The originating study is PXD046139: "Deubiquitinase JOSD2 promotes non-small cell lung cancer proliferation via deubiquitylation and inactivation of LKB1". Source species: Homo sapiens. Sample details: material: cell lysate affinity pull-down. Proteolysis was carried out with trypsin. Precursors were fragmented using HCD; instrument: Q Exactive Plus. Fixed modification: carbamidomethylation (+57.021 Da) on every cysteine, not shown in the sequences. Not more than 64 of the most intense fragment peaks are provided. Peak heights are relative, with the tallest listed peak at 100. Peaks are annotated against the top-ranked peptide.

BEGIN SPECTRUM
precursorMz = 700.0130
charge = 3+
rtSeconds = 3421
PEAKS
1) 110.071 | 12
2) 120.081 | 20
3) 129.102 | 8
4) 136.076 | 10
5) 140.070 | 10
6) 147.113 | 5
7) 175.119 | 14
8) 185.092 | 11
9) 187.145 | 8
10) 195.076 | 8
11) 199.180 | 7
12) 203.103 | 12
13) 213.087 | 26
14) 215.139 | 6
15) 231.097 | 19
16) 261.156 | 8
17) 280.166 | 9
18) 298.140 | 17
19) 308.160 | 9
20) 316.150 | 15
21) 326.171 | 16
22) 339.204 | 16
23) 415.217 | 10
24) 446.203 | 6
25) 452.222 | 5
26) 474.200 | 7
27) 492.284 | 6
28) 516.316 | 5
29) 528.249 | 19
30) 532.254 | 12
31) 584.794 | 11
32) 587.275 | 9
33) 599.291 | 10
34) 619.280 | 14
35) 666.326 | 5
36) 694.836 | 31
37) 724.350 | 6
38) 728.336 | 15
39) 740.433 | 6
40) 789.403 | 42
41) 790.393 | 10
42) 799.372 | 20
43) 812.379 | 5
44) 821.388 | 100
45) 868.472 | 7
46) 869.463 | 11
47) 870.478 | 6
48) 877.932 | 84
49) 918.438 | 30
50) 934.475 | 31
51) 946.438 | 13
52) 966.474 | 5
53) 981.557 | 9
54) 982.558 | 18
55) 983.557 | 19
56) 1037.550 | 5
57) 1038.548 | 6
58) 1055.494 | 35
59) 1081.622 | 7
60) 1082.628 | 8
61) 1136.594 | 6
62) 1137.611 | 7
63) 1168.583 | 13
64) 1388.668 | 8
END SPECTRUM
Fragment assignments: y1 +R = 175.119, y4 +PME = 532.254, y5 +S = 619.280, y7 +GL = 789.403, y8 +E = 918.438, y9 +H = 1055.494, y9^2 = 528.249, y10 +L = 1168.583, y10^2 = 584.794, y11^2 +Y = 666.326, y12 +G = 1388.668, y12^2 = 694.836, y15^2 +N[-17.0265]GV = 821.388, y16^2 +L = 877.932, y17^2 +L = 934.475, b2 +ET = 231.097, y15-H2O^2 = 812.379, b2-H2O = 213.087, b3-H2O = 326.171, a2 = 203.103, SP internal = 185.092, TL-CO internal = 187.145, TL internal = 215.139, immonium H = 110.071, immonium Y = 136.076
Best match: ETLLN[-17.0265]GVGYLHEGLSPMER - 0.70 / another sequence or form - 0.30